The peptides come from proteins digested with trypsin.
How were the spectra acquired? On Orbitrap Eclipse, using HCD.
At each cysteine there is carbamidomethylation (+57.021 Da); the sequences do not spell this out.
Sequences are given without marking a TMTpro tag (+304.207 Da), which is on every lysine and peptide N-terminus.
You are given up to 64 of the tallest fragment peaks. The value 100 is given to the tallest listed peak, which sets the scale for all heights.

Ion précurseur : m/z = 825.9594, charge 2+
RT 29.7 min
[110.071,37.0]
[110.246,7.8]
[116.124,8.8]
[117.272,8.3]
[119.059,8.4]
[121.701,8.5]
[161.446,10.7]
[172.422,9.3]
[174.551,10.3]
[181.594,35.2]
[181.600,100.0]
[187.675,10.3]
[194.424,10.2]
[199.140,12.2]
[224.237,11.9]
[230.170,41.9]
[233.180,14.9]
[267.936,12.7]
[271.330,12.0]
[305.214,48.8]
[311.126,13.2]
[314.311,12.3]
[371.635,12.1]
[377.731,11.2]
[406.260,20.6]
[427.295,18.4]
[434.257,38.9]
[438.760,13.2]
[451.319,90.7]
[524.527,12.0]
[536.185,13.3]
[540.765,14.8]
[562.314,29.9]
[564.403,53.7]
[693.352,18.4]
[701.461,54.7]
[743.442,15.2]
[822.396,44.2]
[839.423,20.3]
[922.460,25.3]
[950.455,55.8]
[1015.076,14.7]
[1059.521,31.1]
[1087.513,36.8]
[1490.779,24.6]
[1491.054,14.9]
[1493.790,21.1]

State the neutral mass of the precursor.
1649.904 Da, which is the difference m/z − 1.00728 multiplied by 2.

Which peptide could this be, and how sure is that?
EQMEQHLK
Assignment confidence: 99%

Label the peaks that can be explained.
451.319  y1
564.403  y2
701.461  y3
434.257  b1
562.314  b2
693.352  b3
822.396  b4
950.455  b5
1087.513  b6
406.260  a1
922.460  a5
1059.521  a6
110.071  imm H
305.214  tag ion

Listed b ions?
b1, b2, b3, b4, b5 and b6.